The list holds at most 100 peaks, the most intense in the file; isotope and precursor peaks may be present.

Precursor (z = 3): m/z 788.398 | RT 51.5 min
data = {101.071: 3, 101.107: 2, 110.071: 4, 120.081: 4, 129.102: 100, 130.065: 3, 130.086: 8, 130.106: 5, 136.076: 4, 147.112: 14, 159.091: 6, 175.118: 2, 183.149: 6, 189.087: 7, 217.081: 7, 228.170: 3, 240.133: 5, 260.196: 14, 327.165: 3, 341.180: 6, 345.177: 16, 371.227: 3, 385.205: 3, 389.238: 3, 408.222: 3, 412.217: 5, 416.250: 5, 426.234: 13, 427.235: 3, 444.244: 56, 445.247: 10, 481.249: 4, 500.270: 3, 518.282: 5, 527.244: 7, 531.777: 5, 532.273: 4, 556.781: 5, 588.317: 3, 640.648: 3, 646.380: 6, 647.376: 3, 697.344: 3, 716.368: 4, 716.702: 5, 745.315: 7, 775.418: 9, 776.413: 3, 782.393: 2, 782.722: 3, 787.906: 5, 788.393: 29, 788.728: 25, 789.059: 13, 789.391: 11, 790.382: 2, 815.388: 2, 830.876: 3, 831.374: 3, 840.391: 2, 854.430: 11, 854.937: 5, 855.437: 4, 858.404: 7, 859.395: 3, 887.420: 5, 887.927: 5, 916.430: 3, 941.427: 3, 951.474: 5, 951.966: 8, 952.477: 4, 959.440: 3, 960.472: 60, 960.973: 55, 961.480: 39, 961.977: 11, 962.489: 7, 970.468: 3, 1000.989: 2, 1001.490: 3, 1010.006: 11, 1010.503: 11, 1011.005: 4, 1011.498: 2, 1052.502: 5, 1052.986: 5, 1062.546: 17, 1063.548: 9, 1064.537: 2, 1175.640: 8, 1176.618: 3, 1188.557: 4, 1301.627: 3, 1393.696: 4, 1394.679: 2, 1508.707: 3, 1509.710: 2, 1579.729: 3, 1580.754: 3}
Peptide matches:
  SEKVPDKADSMLTWEKEELK | 99%
Chemical formula: C103H167N25O36S
Monoisotopic mass: 2362.1726 Da
Intensity explained: 85%
Protein's organism: Homo sapiens
Observed mass: 2362.172 Da
Order taken from the database: S1-E2, P5-D6, S10-M11
Peak annotations: 101.11 is imm K, 129.10 is y1-H2O, 130.09 is y1-NH3, 130.11 is y1-H2O iso1, 147.11 is y1, 159.09 is imm W, 189.09 is a2, 217.08 is b2, 228.17 is int(KV), 260.20 is y2, 327.17 is b3-H2O, 341.18 is int(PDK), 345.18 is b3, 371.23 is y3-H2O, 389.24 is y3, 412.22 is int(PDKA), 416.25 is a4, 426.23 is b4-H2O, 427.24 is b4-H2O iso1, 444.24 is b4, 445.25 is b4 iso1, 481.25 is y7²⁺, 500.27 is y4-H2O, 518.28 is y4, 527.24 is int(PDKAD), 531.78 is y8²⁺, 532.27 is y8²⁺ iso1, 588.32 is y9²⁺, 646.38 is y5, 697.34 is y11²⁺, 716.37 is y18³⁺, 716.70 is y18³⁺ iso1, 775.42 is y6, 782.39 is precursor-H2O³⁺, 782.72 is precursor-H2O³⁺ iso1, 788.39 is precursor³⁺, 788.73 is precursor³⁺ iso1, 789.06 is precursor³⁺ iso2, 789.39 is precursor³⁺ iso3, 790.38 is y13²⁺, 854.43 is y14²⁺, 854.94 is y14²⁺ iso1, 855.44 is y14²⁺ iso2, 859.40 is b15²⁺, 951.47 is y16-H2O²⁺, 951.97 is y16-NH3²⁺, 960.47 is y16²⁺, 960.97 is y16²⁺ iso1, 961.48 is y16²⁺ iso2, 961.98 is y16²⁺ iso3, 970.47 is b9, 1000.99 is y17-H2O²⁺, 1001.49 is y17-H2O²⁺ iso1, 1010.01 is y17²⁺, 1010.50 is y17²⁺ iso1, 1011.01 is y17²⁺ iso2, 1011.50 is y17²⁺ iso3, 1052.50 is b18²⁺, 1062.55 is y8, 1063.55 is y8 iso1, 1175.64 is y9, 1188.56 is b11, 1301.63 is b12, 1393.70 is y11, 1508.71 is y12, 1509.71 is y12 iso1

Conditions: The sample analysed here came from Homo sapiens. Recorded for this sample: material: ejaculated spermatozoa. The digesting enzyme was trypsin. Fragment ions were generated by HCD.